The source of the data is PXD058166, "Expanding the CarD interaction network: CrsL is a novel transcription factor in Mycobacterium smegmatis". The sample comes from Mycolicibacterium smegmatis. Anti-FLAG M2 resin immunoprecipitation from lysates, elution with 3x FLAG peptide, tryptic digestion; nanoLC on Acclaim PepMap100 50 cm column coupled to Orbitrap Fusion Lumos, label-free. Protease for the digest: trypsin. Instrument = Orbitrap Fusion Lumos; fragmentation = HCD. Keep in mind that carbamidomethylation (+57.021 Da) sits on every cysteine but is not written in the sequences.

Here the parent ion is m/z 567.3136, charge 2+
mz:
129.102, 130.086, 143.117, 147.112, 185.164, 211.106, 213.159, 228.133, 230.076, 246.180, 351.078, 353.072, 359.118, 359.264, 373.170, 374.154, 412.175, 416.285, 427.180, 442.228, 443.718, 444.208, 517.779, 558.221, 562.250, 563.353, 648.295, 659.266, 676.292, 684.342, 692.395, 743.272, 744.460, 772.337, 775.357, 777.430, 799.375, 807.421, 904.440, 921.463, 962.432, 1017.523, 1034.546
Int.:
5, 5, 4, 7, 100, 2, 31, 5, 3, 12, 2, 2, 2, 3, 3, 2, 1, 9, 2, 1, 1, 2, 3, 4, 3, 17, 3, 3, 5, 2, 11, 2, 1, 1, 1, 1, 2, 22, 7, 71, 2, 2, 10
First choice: VLNDEFGIVK (99%)
Elemental formula: C52H84N12O16
Calculated monoisotopic mass: 1132.6128 Da
Precursor mass error: -0.2 ppm
Matched intensity: 86%
Backbone bonds with an ion: 9 of 9
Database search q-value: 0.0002
Source protein: Glyceraldehyde-3-phosphate dehydrogenase (gapA, A0QWW2)
Protein's organism: Mycolicibacterium smegmatis
Measured neutral mass: 1132.613 Da
Residues whose order the peaks leave open: none
Peak labels:
  185.164 a2
  921.463 y8
  213.159 b2
  807.421 y7
  563.353 y5
  246.180 y2
  692.395 y6
  1034.546 y9
  416.285 y4
  147.112 y1
  904.440 y8-17
  228.133 internal LN
  129.102 y1-18
  130.086 y1-17
  517.779 y9^2
  359.264 y3
  230.076 internal ND
  359.118 internal NDE
  1017.523 y9-17
  442.228 b4
  775.357 b7